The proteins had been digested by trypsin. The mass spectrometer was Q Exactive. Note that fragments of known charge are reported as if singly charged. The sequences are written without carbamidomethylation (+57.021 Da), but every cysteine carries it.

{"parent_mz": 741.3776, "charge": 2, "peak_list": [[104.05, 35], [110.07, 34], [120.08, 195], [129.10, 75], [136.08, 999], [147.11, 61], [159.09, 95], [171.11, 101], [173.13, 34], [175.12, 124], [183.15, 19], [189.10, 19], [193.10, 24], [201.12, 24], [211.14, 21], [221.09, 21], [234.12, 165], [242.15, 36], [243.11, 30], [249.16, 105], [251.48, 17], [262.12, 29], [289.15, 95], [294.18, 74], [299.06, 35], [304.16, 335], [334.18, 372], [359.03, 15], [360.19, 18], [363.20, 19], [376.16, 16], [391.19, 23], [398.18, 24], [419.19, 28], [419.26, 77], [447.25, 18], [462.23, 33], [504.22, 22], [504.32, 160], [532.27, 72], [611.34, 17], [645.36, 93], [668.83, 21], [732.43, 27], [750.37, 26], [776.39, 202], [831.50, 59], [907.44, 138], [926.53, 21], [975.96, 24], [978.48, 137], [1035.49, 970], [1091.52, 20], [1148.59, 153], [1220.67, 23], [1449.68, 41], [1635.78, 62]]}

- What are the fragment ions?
  175.12 (y1 +R), 304.16 (y2 +E), 419.19 (y3 +D), 532.27 (y4 +L), 645.36 (y5 +L), 776.39 (y6 +M), 907.44 (y7 +M), 978.48 (y8 +A), 1035.49 (y9 +G), 1148.59 (y10 +L), 171.11 (b2 +IG), 334.18 (b3 +Y), 447.25 (b4 +L), 419.26 (a4), 193.10 (internal GY-28), 221.09 (internal GY), 242.15 (internal LGA), 104.05 (imm(M)), 136.08 (imm(Y))

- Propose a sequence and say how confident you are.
  IGYLGAMMLLDER
Chance of being right: 99%
Competing matches: -